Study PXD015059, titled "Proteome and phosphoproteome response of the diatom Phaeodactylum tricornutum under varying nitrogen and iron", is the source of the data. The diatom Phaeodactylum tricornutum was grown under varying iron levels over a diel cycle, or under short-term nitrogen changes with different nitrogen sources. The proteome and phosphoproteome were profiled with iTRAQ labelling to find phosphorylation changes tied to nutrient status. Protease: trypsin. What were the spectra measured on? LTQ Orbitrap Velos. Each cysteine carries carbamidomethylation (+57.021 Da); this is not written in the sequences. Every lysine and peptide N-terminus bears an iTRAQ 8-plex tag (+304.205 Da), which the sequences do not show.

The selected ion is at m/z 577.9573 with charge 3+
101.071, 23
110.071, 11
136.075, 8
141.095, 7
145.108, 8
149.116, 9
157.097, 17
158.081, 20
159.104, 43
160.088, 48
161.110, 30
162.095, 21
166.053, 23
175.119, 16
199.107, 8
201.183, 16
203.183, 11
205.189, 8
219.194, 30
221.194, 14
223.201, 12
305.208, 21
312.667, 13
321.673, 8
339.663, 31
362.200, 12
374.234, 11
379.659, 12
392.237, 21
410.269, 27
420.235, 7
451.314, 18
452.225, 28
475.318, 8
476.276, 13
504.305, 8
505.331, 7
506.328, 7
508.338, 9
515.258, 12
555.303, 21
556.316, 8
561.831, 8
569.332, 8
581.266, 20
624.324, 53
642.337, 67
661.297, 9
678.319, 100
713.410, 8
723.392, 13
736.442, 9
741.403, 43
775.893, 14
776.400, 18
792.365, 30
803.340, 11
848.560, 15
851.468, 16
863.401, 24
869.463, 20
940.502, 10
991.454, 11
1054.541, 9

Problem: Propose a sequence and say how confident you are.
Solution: SYSVQANPEGGRY (very strong)

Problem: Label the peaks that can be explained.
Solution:
452.225: y4
581.266: y5
678.319: y6
339.663: y6++
792.365: y7
863.401: y8
991.454: y9
392.237: b1
555.303: b2
642.337: b3
741.403: b4
869.463: b5
940.502: b6
1054.541: b7
775.893: b12++
661.297: y6-NH3
624.324: b3-H2O
723.392: b4-H2O
713.410: a4
101.071: imm. Q
136.075: imm. Y
776.400: b12++ 13C